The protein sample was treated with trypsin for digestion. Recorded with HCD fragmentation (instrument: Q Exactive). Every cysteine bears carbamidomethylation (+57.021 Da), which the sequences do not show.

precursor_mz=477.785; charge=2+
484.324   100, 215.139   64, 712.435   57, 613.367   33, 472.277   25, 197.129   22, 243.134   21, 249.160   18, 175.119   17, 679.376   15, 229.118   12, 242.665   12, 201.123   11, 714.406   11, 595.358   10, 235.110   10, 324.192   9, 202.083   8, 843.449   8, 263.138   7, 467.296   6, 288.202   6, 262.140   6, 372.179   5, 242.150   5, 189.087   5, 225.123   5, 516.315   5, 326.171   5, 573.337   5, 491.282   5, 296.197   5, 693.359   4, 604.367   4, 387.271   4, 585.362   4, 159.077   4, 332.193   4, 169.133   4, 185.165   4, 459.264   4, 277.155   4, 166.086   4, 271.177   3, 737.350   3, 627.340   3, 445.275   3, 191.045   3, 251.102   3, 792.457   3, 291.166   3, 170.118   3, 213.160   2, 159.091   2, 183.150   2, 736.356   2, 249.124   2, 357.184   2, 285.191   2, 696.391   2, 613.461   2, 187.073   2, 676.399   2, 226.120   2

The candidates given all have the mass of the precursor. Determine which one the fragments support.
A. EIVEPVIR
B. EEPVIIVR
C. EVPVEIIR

Answer: A

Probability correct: 0.99
Ions assigned:
169.133  internal-PV-CO
175.119  y1
185.165  internal-IV-CO
197.129  internal-PV
201.123  internal-VE-CO
213.160  internal-IV
215.139  a2
225.123  b2-H2O
229.118  internal-VE
242.665  y4^2+
243.134  b2
271.177  y2-NH3
288.202  y2
324.192  b3-H2O
326.171  internal-VEP
387.271  y3
467.296  y4-NH3
484.324  y4
595.358  y5-H2O
613.367  y5
712.435  y6
Probably mixed in: YLYALNAK [z=2] - b2 277.155, y3 332.193, y4 445.275, y5 516.315, y6 679.376, y7 792.457